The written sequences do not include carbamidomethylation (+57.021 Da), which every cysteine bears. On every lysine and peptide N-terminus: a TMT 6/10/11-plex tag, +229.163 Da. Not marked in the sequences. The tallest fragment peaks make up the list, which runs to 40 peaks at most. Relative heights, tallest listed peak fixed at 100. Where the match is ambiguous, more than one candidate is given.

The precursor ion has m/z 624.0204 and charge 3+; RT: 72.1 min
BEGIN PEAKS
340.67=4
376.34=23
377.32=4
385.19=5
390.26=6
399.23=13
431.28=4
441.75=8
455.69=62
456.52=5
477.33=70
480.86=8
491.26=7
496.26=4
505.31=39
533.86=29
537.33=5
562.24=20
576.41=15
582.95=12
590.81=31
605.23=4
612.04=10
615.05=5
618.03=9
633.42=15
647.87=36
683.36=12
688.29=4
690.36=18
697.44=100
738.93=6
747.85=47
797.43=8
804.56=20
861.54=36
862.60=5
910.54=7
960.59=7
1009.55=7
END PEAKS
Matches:
* DDHTVLVGGGGGVTK (high, 99%)
Modified residues: only the fixed ones
Molecular formula: C75[13C]8H138N20[15N]2O26
Mass error: +1.7 ppm
Matched intensity: 89%
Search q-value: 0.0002
Organism: Paratrimastix pyriformis
Neutral mass: 1869.039 Da
Order not shown by the fragments: D1-V5
Explained peaks:
* 376.34 = y1
* 477.33 = y2
* 576.41 = y3
* 633.42 = y4
* 690.36 = y5
* 804.56 = y7
* 861.54 = y8
* 431.28 = y8 2+
* 960.59 = y9
* 480.86 = y9 2+
* 537.33 = y10 2+
* 797.43 = b5
* 399.23 = b5 2+
* 910.54 = b6
* 455.69 = b6 2+
* 1009.55 = b7
* 505.31 = b7 2+
* 533.86 = b8 2+
* 562.24 = b9 2+
* 590.81 = b10 2+
* 647.87 = b12 2+
* 697.44 = b13 2+
* 747.85 = b14 2+
* 496.26 = b7-H2O 2+
* 738.93 = b14-H2O 2+
* 618.03 = precursor-H2O 3+
* 377.32 = y1 iso1
* 862.60 = y8 iso1

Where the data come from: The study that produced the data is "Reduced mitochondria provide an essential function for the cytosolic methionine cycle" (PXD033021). Sample: Paratrimastix pyriformis. Enzymatic digestion was performed using trypsin. Data were collected with CID fragmentation on Orbitrap Fusion. MS2 resolution: low (0.5 m/z tolerance).